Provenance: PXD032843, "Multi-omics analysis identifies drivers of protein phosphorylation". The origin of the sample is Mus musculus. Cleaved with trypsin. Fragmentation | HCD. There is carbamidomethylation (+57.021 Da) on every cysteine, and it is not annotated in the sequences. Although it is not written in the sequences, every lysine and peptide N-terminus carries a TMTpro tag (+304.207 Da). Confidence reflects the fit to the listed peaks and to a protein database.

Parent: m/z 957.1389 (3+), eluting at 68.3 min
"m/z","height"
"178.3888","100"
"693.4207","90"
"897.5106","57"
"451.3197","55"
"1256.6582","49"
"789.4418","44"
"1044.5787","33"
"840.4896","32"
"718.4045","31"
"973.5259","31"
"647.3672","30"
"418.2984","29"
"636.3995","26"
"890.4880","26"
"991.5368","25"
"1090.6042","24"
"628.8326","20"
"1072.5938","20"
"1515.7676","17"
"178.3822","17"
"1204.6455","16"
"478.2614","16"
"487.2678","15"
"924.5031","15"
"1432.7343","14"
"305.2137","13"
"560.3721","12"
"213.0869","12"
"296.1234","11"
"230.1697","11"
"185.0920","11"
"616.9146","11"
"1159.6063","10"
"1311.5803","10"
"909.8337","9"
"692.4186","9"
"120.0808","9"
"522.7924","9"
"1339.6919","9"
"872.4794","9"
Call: IGGDAATTVNNNT[Phospho]PDFGFGGQK 99%
Modifications: phosphorylation on T13 | Molecular formula: C109[13C]14H192N29[15N]4O43P | Cleavages seen: 17 of 21 | From protein: Far upstream element-binding protein 2 (Khsrp, Q3U0V1) | Position in protein: 89-110 | Precursor neutral mass: 2868.395 Da
Interpreted peaks: 120.0808 immonium F; 185.0920 internal-PD-28; 213.0869 internal-PD; 305.2137 tag ion; 418.2984 b(1); 451.3197 y(1); 522.7924 y(7)^2; 628.8326 y(9)^2; 636.3995 y(3); 647.3672 b(4); 693.4207 y(4); 718.4045 b(5); 789.4418 b(6); 840.4896 y(5); 872.4794 b(7)-18; 890.4880 b(7); 897.5106 y(6); 973.5259 b(8)-18; 991.5368 b(8); 1044.5787 y(7); 1072.5938 b(9)-18; 1090.6042 b(9); 1159.6063 y(8); 1204.6455 b(10); 1256.6582 y(9); 1339.6919 y(10)-98; 1432.7343 b(12); 1515.7676 b(13)-98